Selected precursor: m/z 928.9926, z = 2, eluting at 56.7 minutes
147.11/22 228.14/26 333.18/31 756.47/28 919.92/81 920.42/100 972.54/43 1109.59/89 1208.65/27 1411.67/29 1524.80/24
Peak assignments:
147.11 y1 +K
333.18 y3 +AD
972.54 y9
1109.59 y10 +H
1208.65 y11 +V
1524.80 b14
228.14 int IN
Top candidate: YGSIEVVHGINLEIADK, 90%
Calculated mass: 1855.9680 Da; Bonds covered: 5 of 16; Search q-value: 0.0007; Species: Brucella abortus; Observed mass: 1855.971 Da

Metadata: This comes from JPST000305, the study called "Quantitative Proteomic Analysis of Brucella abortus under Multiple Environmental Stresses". The sample material stems from Brucella abortus. The sample: strain: 104-M; material: cells. Proteolysis was carried out with trypsin. Measured on Q Exactive.